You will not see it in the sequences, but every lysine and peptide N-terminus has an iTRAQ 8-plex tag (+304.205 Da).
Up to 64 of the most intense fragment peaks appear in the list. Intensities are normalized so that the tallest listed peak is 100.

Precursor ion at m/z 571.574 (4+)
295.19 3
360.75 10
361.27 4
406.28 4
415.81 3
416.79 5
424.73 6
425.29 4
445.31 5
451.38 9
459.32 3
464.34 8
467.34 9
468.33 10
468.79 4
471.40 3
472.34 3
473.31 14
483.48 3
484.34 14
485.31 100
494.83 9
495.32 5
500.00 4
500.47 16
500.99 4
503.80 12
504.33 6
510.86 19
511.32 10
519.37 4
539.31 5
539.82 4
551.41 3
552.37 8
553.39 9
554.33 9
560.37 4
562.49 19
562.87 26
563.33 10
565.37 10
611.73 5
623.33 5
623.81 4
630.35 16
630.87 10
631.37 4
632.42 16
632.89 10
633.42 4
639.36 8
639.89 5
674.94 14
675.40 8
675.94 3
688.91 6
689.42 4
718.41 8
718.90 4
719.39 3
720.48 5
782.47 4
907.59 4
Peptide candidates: {"TPIGSFLGSLASQPATK": "firm, 99%"}
Elemental formula: C89[13C]14H171N25[15N]2O30
Matched intensity: 37%
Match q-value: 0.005
Protein match: Acetyl-CoA acetyltransferase, mitochondrial (Acat1, P17764)
Residues: 47-63
Residues the ladder does not order: P2-F6, G8-S9, S12-Q13, P14-A15
Interpreted peaks:
* 360.75 = y4^2+
* 406.28 = b1
* 451.38 = y1
* 468.33 = y6^2+
* 485.31 = b2-H2O
* 503.80 = y7^2+
* 552.37 = y2
* 560.37 = y8^2+
* 632.42 = y10^2+
* 639.36 = b10^2+
* 674.94 = b11^2+
* 688.91 = y11^2+
* 720.48 = y4
* 907.59 = b6

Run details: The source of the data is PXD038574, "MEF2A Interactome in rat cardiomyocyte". organism=Rattus norvegicus. Recorded for this sample: strain: Sprague Dawley; material: primary neonatal cardiomyocytes; treatment: anti-Flag immunoprecipitation; medium: DMEM/F12 with 10% fetal bovine serum; mixed conditions: 3 Flag-MEF2A transfected and 3 non-transfected control IPs. The sample was digested using trypsin. The instrument in this experiment was Orbitrap Fusion; ions were fragmented by CID. Low-resolution MS/MS; allow 0.5 m/z on fragment masses.